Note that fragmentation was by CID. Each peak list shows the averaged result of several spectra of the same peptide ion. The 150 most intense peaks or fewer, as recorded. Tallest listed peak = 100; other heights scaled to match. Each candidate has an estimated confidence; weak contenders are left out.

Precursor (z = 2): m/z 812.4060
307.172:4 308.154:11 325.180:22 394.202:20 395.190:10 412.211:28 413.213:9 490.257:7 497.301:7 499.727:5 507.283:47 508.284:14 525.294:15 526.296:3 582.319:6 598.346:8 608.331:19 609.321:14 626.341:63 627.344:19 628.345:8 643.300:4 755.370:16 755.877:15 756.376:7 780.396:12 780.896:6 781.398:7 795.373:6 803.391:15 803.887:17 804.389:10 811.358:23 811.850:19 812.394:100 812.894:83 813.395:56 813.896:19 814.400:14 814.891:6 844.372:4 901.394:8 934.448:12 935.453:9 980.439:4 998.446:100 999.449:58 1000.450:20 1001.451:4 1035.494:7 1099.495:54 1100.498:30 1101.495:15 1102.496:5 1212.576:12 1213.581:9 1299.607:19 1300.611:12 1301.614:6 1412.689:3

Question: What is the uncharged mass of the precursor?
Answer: 1622.797 Da. Working: subtract the proton mass 1.00728 from the m/z, then multiply by 2.

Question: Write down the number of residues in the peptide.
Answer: Peptide length = 15 residues.

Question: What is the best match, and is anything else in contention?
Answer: NPLSITPGSNVM[Oxidation]YSK - 0.99

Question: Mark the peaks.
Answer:
998.446,y_9
812.394,parent++
812.894,parent++ isotope
626.341,b_6
999.449,y_9 isotope
813.395,parent++ 2nd isotope
1099.495,y_10
507.283,b_5-H2O
1100.498,y_10 isotope
412.211,b_4
325.180,b_3
394.202,b_4-H2O
1000.450,y_9 2nd isotope
608.331,b_6-H2O
627.344,b_6 isotope
1299.607,y_12
813.896,parent++ 3rd isotope
803.887,parent-NH3++
755.370,y_14++
803.391,parent-H2O++
525.294,b_5
1101.495,y_10 2nd isotope
755.877,y_14++ isotope
508.284,b_5-H2O isotope
609.321,b_6-NH3
934.448,y_9-CH4SO
1212.576,y_11
780.396,parent-CH4SO++
1300.611,y_12 isotope
308.154,b_3-NH3
804.389,parent-NH3++ isotope
395.190,b_4-NH3
1213.581,y_11 isotope
935.453,y_9-CH4SO isotope
413.213,b_4 isotope
901.394,y_8
598.346,a_6
628.345,b_6 2nd isotope
497.301,a_5
1035.494,y_10-CH4SO
781.398,parent-CH4SO++ 2nd isotope
756.376,y_14++ 2nd isotope
1301.614,y_12 2nd isotope
780.896,parent-CH4SO++ isotope
1102.496,y_10 3rd isotope
499.727,y_9++
643.300,y_5
307.172,b_3-H2O
1001.451,y_9 3rd isotope
844.372,y_7
980.439,y_9-H2O
526.296,b_5 isotope
1412.689,y_13

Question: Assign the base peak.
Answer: The ion y_9 gives the peak at m/z 998.446; it corresponds to the last 9 residues (PGSNVMYSK), charge 1+.

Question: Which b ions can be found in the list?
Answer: b3, b4, b5 and b6.

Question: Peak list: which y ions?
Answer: y5, y7, y8, y9, y10, y11, y12, y13 and y14.

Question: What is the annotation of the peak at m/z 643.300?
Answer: m/z 643.300 corresponds to y_5, i.e. the last 5 residues (VMYSK), charge 1+.